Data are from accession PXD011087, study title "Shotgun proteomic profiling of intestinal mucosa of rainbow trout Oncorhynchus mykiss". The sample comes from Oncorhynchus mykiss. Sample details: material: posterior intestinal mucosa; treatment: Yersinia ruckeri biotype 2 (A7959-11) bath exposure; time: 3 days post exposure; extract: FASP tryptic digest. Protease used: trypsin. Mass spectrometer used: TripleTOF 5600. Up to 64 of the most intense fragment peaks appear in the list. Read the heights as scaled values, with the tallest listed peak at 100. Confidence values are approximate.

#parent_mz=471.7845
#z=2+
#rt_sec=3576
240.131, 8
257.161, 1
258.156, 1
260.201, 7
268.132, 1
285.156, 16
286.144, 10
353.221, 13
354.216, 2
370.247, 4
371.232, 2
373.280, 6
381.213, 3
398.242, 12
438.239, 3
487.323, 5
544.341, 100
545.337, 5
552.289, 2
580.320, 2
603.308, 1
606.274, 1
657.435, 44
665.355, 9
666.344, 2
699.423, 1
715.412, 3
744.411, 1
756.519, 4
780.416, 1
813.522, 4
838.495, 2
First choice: EGVLGNLLK
Probability: 99%
Other contenders: -
Mods: none
Molecular formula: C42H75N11O13
Monoisotopic mass: 941.5546 Da
Error: -0.1 ppm
Cleavages seen: 6 of 8
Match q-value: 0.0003
Measured neutral mass: 941.554 Da
Order taken from the database: G2-V3, L8-K9
Interpreted peaks: y2+ at 260.201, y3+ at 373.280, y4+ at 487.323, y5+ at 544.341, y6+ at 657.435, y8+ at 813.522, b3+ at 286.144, b3-H2O+ at 268.132, b4-H2O+ at 381.213, b5-H2O+ at 438.239, b7-H2O+ at 665.355, b7-NH3+ at 666.344, LGN internal at 285.156, LGNL internal at 398.242